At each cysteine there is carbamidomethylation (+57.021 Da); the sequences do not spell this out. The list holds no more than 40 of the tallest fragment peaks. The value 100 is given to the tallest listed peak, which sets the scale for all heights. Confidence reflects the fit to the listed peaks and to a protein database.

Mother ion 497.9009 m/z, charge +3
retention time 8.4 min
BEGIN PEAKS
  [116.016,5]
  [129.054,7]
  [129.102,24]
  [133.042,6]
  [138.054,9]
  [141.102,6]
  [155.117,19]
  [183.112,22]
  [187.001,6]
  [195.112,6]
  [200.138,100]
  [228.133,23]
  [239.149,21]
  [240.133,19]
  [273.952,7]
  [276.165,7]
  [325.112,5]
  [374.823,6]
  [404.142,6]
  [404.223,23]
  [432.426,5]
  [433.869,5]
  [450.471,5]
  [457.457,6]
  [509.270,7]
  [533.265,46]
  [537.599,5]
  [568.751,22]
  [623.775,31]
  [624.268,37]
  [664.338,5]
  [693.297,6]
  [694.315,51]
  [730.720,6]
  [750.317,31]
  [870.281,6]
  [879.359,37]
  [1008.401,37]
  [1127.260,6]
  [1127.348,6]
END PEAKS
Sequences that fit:
1. NLQKEEGCEQTR: 99%
Elemental formula: C58H98N20O24S
Monoisotopic mass: 1490.6784 Da
Protein's organism: Homo sapiens
Precursor neutral mass: 1490.681 Da
Order taken from the database: N1-L2, T11-R12
Peaks accounted for: 133.042 (imm(C(cam))), 200.138 (a2), 228.133 (b2), 276.165 (y2), 404.223 (y3), 533.265 (y4), 568.751 (y9++), 623.775 (y10-H2O++), 624.268 (y10-NH3++), 693.297 (y5), 750.317 (y6), 879.359 (y7), 1008.401 (y8)

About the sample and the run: The sample was obtained from Homo sapiens. Peptides were fragmented with HCD.